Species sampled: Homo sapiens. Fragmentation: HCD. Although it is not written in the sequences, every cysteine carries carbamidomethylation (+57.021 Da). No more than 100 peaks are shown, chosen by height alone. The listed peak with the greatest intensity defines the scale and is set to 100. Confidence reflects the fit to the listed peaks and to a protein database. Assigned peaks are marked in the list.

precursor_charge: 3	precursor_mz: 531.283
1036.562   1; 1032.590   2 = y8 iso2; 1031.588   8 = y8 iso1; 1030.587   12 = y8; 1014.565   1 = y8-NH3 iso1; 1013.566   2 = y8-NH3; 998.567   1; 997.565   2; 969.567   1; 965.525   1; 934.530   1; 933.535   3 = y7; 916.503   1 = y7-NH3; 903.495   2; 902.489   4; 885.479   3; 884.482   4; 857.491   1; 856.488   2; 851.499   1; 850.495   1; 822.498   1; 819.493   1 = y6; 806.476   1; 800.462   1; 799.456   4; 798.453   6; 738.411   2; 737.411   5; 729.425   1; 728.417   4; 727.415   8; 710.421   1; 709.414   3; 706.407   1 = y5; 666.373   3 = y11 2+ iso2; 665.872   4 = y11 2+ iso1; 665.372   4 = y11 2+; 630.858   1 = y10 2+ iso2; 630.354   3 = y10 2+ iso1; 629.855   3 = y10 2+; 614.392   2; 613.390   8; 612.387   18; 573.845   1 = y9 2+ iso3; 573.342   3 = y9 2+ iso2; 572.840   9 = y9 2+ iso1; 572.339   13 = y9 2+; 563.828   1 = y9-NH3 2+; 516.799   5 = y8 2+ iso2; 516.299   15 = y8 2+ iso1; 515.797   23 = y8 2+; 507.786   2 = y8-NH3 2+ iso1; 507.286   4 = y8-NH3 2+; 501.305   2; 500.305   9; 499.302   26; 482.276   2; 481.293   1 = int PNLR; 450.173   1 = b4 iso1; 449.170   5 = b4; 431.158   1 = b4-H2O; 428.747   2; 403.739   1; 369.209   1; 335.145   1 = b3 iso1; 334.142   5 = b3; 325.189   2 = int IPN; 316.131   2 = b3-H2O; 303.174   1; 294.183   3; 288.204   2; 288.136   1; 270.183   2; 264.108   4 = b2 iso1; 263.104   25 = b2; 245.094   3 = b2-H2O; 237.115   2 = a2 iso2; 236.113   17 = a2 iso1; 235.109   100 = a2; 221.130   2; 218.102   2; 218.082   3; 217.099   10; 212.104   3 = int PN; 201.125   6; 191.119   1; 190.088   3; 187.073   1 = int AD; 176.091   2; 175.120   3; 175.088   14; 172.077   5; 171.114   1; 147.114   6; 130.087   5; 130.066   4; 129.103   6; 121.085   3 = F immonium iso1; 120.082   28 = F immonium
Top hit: DFADIPNLRRLDF [firm, 99%]
Mods: none | Share of listed intensity explained: 60% | Backbone bonds with an ion: 7 of 12 | Measured neutral mass: 1590.827 Da | Residues whose order the peaks leave open: D1-F2, R9-F13